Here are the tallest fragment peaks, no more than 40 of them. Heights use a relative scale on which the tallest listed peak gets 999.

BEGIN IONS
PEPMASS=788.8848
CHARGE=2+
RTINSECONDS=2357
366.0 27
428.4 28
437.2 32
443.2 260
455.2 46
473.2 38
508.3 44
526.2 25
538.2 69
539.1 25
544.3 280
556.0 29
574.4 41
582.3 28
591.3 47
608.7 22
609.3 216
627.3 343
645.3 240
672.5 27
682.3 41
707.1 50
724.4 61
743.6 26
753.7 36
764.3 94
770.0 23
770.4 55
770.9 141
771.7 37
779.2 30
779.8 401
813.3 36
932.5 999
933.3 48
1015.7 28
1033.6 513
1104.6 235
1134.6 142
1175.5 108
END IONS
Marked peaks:
y(5)	443.2
y(8)	764.3
y(10)	932.5
y(11)	1033.6
y(12)	1104.6
y(13)	1175.5
y(15)++	682.3
b(6)	473.2
b(8)	645.3
b(10)	813.3
b(13)	1134.6
b(6)-H2O	455.2
b(8)-H2O	627.3
b(9)-H2O	724.4
b(7) or y(6)	544.3
prec-H2O++	779.8
Top hit: AAASTAATPAGYTPGGGR
Estimated probability: 99%
Theoretical neutral mass: 1575.7641 Da
Intensity explained: 77%
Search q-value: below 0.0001
Protein match: NAD(P)(+)--arginine ADP-ribosyltransferase (AB1Y20_013272, A0AB34IL50)
Protein's organism: Prymnesium parvum
Observed mass: 1575.755 Da
Stretches of unproven order: S4-T5, P9-A10, G11-T13, P14-R18

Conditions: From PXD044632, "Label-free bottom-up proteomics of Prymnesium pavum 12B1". Derived from Prymnesium parvum. The sample: strain: 12B1; material: lyophilized cell pellet; extract: tryptic peptides (urea/SDS lysate). Peptides were generated by digestion with trypsin. Instrument = Orbitrap Fusion; fragmentation = CID. MS2 resolution: low (0.5 m/z tolerance).